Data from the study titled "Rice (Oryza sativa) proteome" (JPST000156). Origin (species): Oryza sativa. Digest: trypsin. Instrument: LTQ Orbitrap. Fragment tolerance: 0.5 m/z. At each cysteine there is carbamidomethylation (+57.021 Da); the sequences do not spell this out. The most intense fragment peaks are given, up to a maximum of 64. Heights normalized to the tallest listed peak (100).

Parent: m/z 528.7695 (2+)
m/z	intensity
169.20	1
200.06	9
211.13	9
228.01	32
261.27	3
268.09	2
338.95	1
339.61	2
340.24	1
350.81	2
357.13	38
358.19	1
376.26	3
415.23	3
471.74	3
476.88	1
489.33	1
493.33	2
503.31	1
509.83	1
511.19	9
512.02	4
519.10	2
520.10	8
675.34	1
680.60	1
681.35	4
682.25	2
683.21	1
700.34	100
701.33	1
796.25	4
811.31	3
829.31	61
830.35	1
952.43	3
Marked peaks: 200.06 = a2, 211.13 = b2-NH3, 228.01 = b2, 261.27 = y2, 357.13 = b3, 376.26 = y3, 415.23 = y7 2+, 471.74 = y8 2+, 681.35 = b6, 700.34 = y6, 701.33 = y6 M+1, 796.25 = b7, 811.31 = y7-H2O, 829.31 = y7, 830.35 = y7 M+1
Peptide matches:
1. NLEPNIDNK (0.99)
Chemical formula: C44H73N13O17
Calculated monoisotopic mass: 1055.5247 Da
Error: -0.3 ppm
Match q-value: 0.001
Order not fixed by the main ion series: P4-I6, N8-K9